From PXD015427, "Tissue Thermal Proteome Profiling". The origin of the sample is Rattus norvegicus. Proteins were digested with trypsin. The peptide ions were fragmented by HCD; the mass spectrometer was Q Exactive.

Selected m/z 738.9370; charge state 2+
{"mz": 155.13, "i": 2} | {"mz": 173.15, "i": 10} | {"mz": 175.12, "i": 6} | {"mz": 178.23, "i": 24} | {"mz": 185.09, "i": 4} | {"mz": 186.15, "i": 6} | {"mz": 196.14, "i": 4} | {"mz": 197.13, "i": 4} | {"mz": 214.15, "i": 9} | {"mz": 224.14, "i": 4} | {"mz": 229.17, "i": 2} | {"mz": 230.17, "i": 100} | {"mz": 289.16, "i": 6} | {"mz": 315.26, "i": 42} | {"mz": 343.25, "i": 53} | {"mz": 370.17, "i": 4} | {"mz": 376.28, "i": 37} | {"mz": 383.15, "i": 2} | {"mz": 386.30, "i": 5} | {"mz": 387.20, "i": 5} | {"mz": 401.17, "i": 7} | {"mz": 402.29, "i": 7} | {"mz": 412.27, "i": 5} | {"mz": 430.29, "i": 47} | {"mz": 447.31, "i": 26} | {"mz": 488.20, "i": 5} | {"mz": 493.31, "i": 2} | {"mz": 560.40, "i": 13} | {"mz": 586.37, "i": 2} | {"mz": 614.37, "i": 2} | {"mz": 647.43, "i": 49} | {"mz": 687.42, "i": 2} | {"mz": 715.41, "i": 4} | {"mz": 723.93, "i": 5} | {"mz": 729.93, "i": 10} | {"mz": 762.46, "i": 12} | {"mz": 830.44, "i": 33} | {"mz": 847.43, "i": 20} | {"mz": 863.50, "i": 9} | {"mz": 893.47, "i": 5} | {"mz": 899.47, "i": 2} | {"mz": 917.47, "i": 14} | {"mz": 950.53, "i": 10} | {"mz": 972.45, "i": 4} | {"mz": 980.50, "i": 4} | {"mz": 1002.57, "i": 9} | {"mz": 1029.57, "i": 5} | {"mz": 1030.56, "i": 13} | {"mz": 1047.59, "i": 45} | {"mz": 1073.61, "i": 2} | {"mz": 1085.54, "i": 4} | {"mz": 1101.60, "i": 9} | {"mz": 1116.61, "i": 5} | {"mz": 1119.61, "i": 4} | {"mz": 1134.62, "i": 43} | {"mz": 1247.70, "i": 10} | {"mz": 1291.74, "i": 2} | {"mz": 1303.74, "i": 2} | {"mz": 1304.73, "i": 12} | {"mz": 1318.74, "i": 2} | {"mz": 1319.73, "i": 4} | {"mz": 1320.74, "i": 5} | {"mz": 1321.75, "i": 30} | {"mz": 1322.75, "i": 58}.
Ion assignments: 185.09 = internal SP, 230.17 = whole tag, 315.26 = a1, 343.25 = b1, 376.28 = y1, 401.17 = internal PSTD, 402.29 = a2, 412.27 = b2-H2O, 430.29 = b2, 447.31 = y2, 488.20 = internal PSTDS, 560.40 = y3, 586.37 = a4, 614.37 = b4, 647.43 = y4, 687.42 = a5, 715.41 = b5, 729.93 = precursor-H2O++, 762.46 = y5, 830.44 = b6, 863.50 = y6, 899.47 = b7-H2O, 917.47 = b7, 950.53 = y7, 1002.57 = a8, 1029.57 = y8-H2O, 1030.56 = b8, 1047.59 = y8, 1073.61 = a9, 1101.60 = b9, 1116.61 = y9-H2O, 1134.62 = y9
Candidate peptides:
1. (tmt)-ISPSTDSLAK(tmt) (prob. 99%)
Precursor mass error: -0.4 ppm
Backbone bonds with an ion: 9 of 9
From protein: A-kinase anchor protein 4 (Akap4, O35774)
Precursor neutral mass: 1475.859 Da